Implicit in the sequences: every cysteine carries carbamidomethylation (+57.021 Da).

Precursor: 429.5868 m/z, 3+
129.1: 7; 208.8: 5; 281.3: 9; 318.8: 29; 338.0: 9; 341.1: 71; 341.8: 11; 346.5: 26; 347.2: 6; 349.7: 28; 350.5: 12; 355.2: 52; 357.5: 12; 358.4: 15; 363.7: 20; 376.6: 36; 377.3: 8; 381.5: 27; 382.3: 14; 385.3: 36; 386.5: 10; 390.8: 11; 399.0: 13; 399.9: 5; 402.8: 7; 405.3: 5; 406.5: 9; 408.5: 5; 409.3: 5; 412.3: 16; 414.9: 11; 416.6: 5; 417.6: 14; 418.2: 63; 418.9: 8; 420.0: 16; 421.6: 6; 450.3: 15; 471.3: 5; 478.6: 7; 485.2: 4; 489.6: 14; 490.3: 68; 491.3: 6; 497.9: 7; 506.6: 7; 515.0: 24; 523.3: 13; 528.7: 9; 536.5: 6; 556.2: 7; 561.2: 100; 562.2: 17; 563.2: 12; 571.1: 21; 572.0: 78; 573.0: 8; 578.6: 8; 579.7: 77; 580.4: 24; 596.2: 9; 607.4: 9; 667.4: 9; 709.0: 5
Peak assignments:
ion	m/z
y5++	281.3
y6++	338.0
b6++	363.7
y3-H2O	385.3
y3-H2O 13C	386.5
y4	490.3
y4 13C	491.3
y9++	523.3
y5	561.2
y5 13C	562.2
b10++ or y10-H2O++	571.1
y10++	579.7
Call: KLKENIASQQK
Reliability: very high
Modified residues: none
Chemical formula: C55H99N17O18
Matched intensity: 32%
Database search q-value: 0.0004
From protein: DEAD-box ATP-dependent RNA helicase CshB (cshB, A0A2T5ILC8)
Position in protein: 416-426
Precursor neutral mass: 1285.739 Da
Stretches of unproven order: K3-N5, S8-K11

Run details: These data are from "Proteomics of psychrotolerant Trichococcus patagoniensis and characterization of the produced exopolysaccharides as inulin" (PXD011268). Source organism: Trichococcus patagoniensis. Recorded for this sample: strain: DSM 18806T; material: cells; treatment: growth at 30 °C; extract: French press lysate, in-gel tryptic digest; fraction: gel slice b. Peptides were produced with trypsin as the protease. The mass spectrometer used was LTQ Orbitrap, with CID as the fragmentation method. Fragments were measured at unit resolution, so match them within 0.5 m/z.